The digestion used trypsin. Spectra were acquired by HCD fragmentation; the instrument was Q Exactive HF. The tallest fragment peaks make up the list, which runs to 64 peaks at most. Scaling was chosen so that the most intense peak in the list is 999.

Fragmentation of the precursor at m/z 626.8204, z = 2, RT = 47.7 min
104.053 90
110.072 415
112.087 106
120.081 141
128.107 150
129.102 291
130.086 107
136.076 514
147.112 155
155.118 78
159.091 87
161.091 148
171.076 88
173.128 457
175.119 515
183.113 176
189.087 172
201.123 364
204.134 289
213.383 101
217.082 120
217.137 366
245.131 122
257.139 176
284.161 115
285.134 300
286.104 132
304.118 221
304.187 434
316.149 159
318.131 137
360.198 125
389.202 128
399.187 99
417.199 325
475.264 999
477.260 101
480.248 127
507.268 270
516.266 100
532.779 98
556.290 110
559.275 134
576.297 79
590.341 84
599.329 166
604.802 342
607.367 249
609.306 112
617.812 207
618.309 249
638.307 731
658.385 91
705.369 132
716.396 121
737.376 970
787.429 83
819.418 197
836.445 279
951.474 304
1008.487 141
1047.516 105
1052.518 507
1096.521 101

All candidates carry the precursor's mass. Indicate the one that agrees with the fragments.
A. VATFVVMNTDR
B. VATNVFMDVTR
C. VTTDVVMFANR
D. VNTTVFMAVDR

Choice C, VTTDVVMFANR. b and y ion matches: 1 for A, 1 for B, 11 for C and 1 for D.

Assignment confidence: 99%
Matched peaks:
immonium M: 104.053
immonium R-NH3: 112.087
immonium F: 120.081
a2+: 173.128
y1+: 175.119
b2-H2O+: 183.113
internal TD-CO: 189.087
b2+: 201.123
internal TD: 217.082
b3-H2O+: 284.161
internal TDV: 316.149
internal TTD: 318.131
y3+: 360.198
a4+: 389.202
b4-H2O+: 399.187
b4+: 417.199
y4+: 507.268
b5+: 516.266
parent-H2O++: 617.812
parent-NH3++: 618.309
y5+: 638.307
y6+: 737.376
y7-NH3+: 819.418
y7+: 836.445
y8+: 951.474
y9+: 1052.518